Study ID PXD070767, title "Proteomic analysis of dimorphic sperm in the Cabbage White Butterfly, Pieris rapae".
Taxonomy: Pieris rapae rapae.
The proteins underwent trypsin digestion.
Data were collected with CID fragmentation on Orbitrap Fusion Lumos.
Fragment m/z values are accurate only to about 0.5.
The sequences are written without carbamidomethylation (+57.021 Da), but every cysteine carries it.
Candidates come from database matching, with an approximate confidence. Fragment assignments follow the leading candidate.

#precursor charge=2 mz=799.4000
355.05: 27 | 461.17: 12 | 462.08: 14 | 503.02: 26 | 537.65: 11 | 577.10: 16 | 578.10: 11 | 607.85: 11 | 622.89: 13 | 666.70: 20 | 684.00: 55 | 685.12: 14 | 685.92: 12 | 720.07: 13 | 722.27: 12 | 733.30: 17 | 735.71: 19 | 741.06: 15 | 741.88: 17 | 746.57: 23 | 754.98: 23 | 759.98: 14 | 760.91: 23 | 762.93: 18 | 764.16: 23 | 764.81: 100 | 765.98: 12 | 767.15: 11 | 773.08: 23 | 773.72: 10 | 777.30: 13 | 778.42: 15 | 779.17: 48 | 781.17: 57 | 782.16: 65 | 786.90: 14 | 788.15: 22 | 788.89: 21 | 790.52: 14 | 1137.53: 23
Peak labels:
  461.17 y4
  741.88 y13 2+
  1137.53 b10
  790.52 prec-H2O 2+
Call: DLQYSQAAFISQAR
Estimated confidence: highly likely
Mods: none; Chemical formula: C70H108N20O23; Calculated monoisotopic mass: 1596.7896 Da; Mass error: -2.6 ppm; Order not shown by the fragments: L2-I10, S11-R14